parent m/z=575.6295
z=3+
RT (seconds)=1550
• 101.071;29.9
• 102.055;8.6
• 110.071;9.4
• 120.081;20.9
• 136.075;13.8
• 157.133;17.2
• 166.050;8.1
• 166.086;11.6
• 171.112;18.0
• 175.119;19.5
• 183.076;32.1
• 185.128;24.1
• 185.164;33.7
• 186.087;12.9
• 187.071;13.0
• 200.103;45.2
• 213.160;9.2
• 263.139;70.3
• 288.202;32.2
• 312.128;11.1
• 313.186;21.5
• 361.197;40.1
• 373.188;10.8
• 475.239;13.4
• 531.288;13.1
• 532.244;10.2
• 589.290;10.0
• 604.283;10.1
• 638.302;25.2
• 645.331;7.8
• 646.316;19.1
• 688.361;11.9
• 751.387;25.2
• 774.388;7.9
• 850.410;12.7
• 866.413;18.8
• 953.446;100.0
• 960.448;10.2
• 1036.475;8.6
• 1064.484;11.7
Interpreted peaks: y1 +R 175.12, y2 +W 361.20, y4 +QD 604.28, y6 +AV 774.39, y8 +GE 960.45, b2 +IV 213.16, a2 185.16, imm. Q 101.07, imm. E 102.06, imm. H 110.07
Leading candidate: IVSSHLQGEAVQDWR
Match confidence: very likely
Could also be: -
Precursor error: +1.4 ppm | Share of listed intensity explained: 22% | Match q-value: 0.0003 | Precursor neutral mass: 1723.867 Da | Termini: one end was not made by the enzyme | Order taken from the database: I1-V2, S3-Q7, G8-E9, A10-V11, Q12-D13

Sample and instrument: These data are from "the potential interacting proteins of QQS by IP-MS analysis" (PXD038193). The sample material stems from Arabidopsis thaliana. Sample details: material: anthers; time: flower stage 12-15; genotype: wild type; extract: anti-FLAG immunoprecipitation. Digestion of the proteins employed trypsin. Mass spectrometer: LTQ. Fragmentation method: HCD.